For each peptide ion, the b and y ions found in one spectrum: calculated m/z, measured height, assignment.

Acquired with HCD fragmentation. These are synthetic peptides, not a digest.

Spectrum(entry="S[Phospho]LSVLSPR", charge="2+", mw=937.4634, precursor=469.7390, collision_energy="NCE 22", masses=[175.119, 272.172, 281.090, 329.698, 359.204, 368.122, 467.190, 472.288, 571.356, 580.274, 658.388], heights=[10, 100, 250, 20, 470, 150, 60, 999, 390, 30, 559], annotation=["y1", "y2", "b2", "y6 2+", "y3", "b3", "b4", "y4", "y5", "b5", "y6"])

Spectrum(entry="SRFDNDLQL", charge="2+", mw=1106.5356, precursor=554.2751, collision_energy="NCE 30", masses=[132.102, 244.140, 260.160, 310.643, 368.156, 424.698, 506.236, 620.279, 735.306, 848.390, 976.448], heights=[80, 40, 70, 10, 120, 40, 40, 60, 999, 460, 150], annotation=["y1", "b2", "y2", "b5 2+", "b6 2+", "b7 2+", "b4", "b5", "b6", "b7", "b8"])

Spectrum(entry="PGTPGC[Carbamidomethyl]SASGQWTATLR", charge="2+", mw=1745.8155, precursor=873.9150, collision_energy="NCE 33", masses=[155.081, 175.119, 256.129, 288.203, 389.251, 460.288, 561.336, 570.234, 669.317, 746.354, 747.415, 796.878, 875.473, 932.495, 1019.527, 1090.564, 1177.596, 1337.627, 1394.648, 1491.701, 1649.770], heights=[280, 120, 260, 50, 100, 120, 180, 20, 30, 999, 210, 120, 70, 300, 490, 260, 350, 150, 230, 310, 30], annotation=["b2", "y1", "b3", "y2", "y3", "y4", "y5", "b6", "y12 2+", "y14 2+", "y6", "y15 2+", "y7", "y8", "y9", "y10", "y11", "y12", "y13", "y14", "y16"])

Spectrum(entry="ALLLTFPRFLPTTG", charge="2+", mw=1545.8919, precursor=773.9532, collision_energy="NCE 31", masses=[177.087, 185.128, 278.135, 298.213, 375.187, 411.297, 488.271, 512.344, 659.413, 791.441, 888.494, 912.567, 1035.562, 1059.635, 1136.610, 1172.719, 1249.694, 1362.778, 1370.819], heights=[260, 999, 70, 969, 569, 90, 30, 70, 10, 30, 749, 20, 509, 80, 999, 480, 450, 140, 60], annotation=["y2", "b2", "y3", "b3", "y4", "b4", "y5", "b5", "b6", "y7", "y8", "b8", "y9", "b9", "y10", "b10", "y11", "y12", "b12"])

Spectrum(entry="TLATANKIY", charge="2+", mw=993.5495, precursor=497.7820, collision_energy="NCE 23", masses=[182.081, 215.139, 286.176, 295.165, 350.703, 387.224, 390.716, 407.245, 423.260, 447.258, 458.261, 537.303, 572.304, 608.340, 700.399, 709.388, 780.425, 813.483, 893.509], heights=[330, 599, 160, 30, 30, 50, 50, 40, 20, 20, 20, 50, 20, 140, 160, 280, 999, 390, 10], annotation=["y1", "b2", "b3", "y2", "b7 2+", "b4", "y7 2+", "b8 2+", "y3", "y8 2+", "b5", "y4", "b6", "y5", "b7", "y6", "y7", "b8", "y8"])

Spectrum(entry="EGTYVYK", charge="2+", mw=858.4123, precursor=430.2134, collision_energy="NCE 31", masses=[147.113, 187.071, 286.658, 310.176, 409.245, 572.308, 673.356, 730.377], heights=[559, 20, 30, 999, 460, 220, 50, 50], annotation=["y1", "b2", "y4 2+", "y2", "y3", "y4", "y5", "y6"])

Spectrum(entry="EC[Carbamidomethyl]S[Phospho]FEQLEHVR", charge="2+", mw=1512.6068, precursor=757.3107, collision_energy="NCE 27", masses=[175.119, 274.187, 290.081, 391.219, 411.246, 455.741, 457.079, 529.275, 540.289, 612.774, 653.373, 692.789, 733.190, 781.432, 861.248, 910.474, 1057.542, 1224.541], heights=[470, 420, 190, 70, 839, 50, 70, 300, 909, 170, 859, 100, 80, 999, 40, 719, 450, 220], annotation=["y1", "y2", "b2", "y6 2+", "y3", "y7 2+", "b3", "y8 2+", "y4", "y9 2+", "y5", "y10 2+", "b5", "y6", "b6", "y7", "y8", "y9"])

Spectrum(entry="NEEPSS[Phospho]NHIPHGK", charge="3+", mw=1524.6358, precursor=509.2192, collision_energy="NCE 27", masses=[147.113, 204.134, 244.093, 341.193, 373.135, 438.246, 485.219, 551.330, 577.261, 641.782, 706.304], heights=[30, 60, 390, 30, 180, 380, 20, 60, 999, 100, 30], annotation=["y1", "y2", "b2", "y3", "b3", "y4", "y8 2+", "y5", "y10 2+", "y11 2+", "y12 2+"])

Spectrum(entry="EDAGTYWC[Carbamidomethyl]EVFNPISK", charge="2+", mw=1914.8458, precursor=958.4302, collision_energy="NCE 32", masses=[147.113, 234.145, 245.077, 316.114, 347.229, 373.135, 444.282, 474.183, 558.325, 637.246, 640.311, 705.393, 804.461, 823.326, 933.504, 983.356, 1093.535, 1112.399, 1211.467, 1279.614, 1442.677, 1543.725, 1600.746], heights=[70, 350, 140, 40, 50, 40, 999, 70, 340, 40, 30, 370, 240, 50, 270, 20, 619, 30, 30, 539, 240, 30, 50], annotation=["y1", "y2", "b2", "b3", "y3", "b4", "y4", "b5", "y5", "b6", "y10 2+", "y6", "y7", "b7", "y8", "b8", "y9", "b9", "b10", "y10", "y11", "y12", "y13"])

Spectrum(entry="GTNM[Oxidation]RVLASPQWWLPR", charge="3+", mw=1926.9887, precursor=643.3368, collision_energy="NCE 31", masses=[159.076, 175.119, 272.172, 338.166, 379.211, 385.256, 394.708, 420.155, 430.226, 443.240, 473.742, 491.767, 522.269, 535.283, 571.335, 576.256, 586.298, 675.324, 679.338, 754.928, 757.414, 772.377, 788.408, 828.446, 859.445, 877.446, 885.473, 946.477, 982.526, 1069.558, 1140.595, 1171.589, 1357.668], heights=[60, 140, 410, 30, 30, 340, 50, 10, 50, 30, 50, 390, 50, 30, 849, 60, 60, 80, 60, 30, 999, 20, 150, 20, 220, 20, 320, 430, 420, 100, 80, 150, 20], annotation=["b2", "y1", "y2", "b6 2+", "y5 2+", "y3", "b7 2+", "b4", "b8 2+", "y6 2+", "b9 2+", "y7 2+", "b10 2+", "y8 2+", "y4", "b5", "b11 2+", "b6", "b12 2+", "y12 2+", "y5", "b13 2+", "b7", "y13 2+", "b8", "b15 2+", "y6", "b9", "y7", "y8", "y9", "b11", "b12"])

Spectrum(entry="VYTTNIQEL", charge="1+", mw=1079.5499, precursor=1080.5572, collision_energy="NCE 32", masses=[132.102, 263.139, 364.187, 389.203, 465.234, 579.277, 692.361], heights=[302, 999, 674, 349, 174, 523, 720], annotation=["y1", "b2", "b3", "y3", "b4", "b5", "b6"])

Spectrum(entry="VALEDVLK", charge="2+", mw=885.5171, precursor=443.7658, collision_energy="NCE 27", masses=[147.113, 171.113, 260.197, 284.197, 358.713, 359.265, 394.232, 474.292, 528.266, 603.335, 716.419, 787.456], heights=[60, 589, 100, 30, 100, 70, 20, 120, 50, 270, 999, 669], annotation=["y1", "b2", "y2", "b3", "y6 2+", "y3", "y7 2+", "y4", "b5", "y5", "y6", "y7"])